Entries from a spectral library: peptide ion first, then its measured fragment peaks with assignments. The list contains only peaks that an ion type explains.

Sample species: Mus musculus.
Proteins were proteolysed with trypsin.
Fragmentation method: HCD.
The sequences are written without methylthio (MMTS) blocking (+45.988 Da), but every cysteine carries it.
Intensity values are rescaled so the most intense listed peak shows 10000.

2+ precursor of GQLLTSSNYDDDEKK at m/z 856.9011
129.102   955 "y1-18"
130.086   190 "y1-17"
147.112   667 "y1"
169.060   1593 "b2-17"
186.087   10000 "b2"
199.180   649 "internal LL-28"
215.138   580 "internal LT"
227.174   762 "internal LL"
271.176   184 "a3"
275.207   748 "y2"
282.144   240 "b3-17"
299.171   7710 "b3"
328.223   267 "internal LLT"
384.260   347 "a4"
386.238   266 "y3-18"
395.228   226 "b4-17"
404.250   643 "y3"
412.255   697 "b4"
513.301   282 "b5"
519.276   869 "y4"
600.752   294 "y10^2"
634.304   1028 "y5"
651.276   715 "y11^2"
707.819   996 "y12^2"
749.329   812 "y6"
755.361   251 "y13-18^2"
764.359   883 "y13^2"
847.887   277 "prec-18^2"
848.391   609 "prec-17^2"
912.394   764 "y7"
1026.435   1433 "y8"
1113.467   2194 "y9"
1200.498   5547 "y10"
1283.540   596 "y11-18"
1284.533   612 "y11-18+i"
1301.546   9834 "y11"
1397.612   235 "y12-17"
1414.630   3708 "y12"
1527.708   1179 "y13"
Probability: 0.99